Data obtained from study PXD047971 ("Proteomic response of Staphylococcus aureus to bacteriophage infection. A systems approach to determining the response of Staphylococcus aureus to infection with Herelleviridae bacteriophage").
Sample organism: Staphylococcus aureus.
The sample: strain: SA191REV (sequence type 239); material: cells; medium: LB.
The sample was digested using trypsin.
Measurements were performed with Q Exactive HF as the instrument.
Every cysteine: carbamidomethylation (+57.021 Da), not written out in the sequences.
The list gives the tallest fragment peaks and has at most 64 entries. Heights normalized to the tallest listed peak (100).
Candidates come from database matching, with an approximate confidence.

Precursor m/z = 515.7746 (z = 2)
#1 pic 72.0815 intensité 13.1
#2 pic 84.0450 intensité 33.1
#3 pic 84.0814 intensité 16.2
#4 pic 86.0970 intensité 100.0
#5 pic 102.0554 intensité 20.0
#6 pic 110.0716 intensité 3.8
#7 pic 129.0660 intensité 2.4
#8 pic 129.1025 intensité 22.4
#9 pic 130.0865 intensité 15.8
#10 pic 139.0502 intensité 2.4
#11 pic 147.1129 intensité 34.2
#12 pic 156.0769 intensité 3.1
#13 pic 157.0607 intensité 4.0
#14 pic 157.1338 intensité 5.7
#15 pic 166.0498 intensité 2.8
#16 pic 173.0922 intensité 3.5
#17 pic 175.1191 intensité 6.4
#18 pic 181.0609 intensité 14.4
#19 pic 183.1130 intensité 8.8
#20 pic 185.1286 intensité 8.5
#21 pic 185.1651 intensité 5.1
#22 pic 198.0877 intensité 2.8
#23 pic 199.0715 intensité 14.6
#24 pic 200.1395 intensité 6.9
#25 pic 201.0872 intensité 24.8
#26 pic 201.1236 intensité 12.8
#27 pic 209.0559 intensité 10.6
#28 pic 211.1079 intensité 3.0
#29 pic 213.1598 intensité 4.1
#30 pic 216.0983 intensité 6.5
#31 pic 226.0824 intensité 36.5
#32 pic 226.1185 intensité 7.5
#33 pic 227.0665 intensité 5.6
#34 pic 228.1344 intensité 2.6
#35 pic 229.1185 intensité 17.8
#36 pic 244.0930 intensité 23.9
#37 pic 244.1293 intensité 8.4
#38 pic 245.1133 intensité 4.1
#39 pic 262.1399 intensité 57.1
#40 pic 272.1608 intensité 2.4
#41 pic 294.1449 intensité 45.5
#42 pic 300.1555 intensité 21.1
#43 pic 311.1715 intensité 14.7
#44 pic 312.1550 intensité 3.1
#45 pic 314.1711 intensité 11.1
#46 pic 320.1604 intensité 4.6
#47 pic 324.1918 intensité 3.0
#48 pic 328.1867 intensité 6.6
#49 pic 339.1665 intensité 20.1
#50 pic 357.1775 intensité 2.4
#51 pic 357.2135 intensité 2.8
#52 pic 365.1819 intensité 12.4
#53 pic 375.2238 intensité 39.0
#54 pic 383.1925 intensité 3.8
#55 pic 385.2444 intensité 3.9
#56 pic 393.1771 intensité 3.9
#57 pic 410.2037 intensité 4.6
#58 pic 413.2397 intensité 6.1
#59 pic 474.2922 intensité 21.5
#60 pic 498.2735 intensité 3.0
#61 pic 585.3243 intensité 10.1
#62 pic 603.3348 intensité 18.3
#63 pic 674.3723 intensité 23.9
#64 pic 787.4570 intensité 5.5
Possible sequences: {"ENLAEVLDK": "99%"}
Modifications: none; Precursor error: +0.4 ppm; Explained intensity: 79%; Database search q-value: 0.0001; Neutral mass: 1029.535 Da; Stretches of unproven order: E1-N2
Identified fragments: 86.0970 L/I immonium, 262.1399 y2, 375.2238 y3, 226.0824 b2-H2O, 147.1129 y1, 84.0450 E-H2O immonium, 201.0872 internal-AE, 244.0930 b2, 674.3723 y6, 129.1025 y1-H2O, 474.2922 y4, 300.1555 internal-AEV, 339.1665 b3-H2O, 102.0554 a1, 603.3348 y5, 229.1185 internal-EV, 84.0814 K-NH3 immonium, 130.0865 y1-NH3, 72.0815 V immonium, 201.1236 internal-EV-CO, 314.1711 internal-LAE, 585.3243 y5-H2O, 185.1286 internal-LA, 244.1293 y2-H2O, 200.1395 internal-NL-CO, 328.1867 internal-VLD, 216.0983 a2, 413.2397 internal-LAEV, 157.1338 internal-LA-CO, 227.0665 b2-NH3, 787.4570 y7, 185.1651 internal-VL-CO, 410.2037 b4-H2O, 213.1598 internal-VL, 245.1133 y2-NH3, 173.0922 internal-AE-CO, 211.1079 internal-EV-H2O, 357.2135 y3-H2O, 228.1344 internal-NL, 357.1775 b3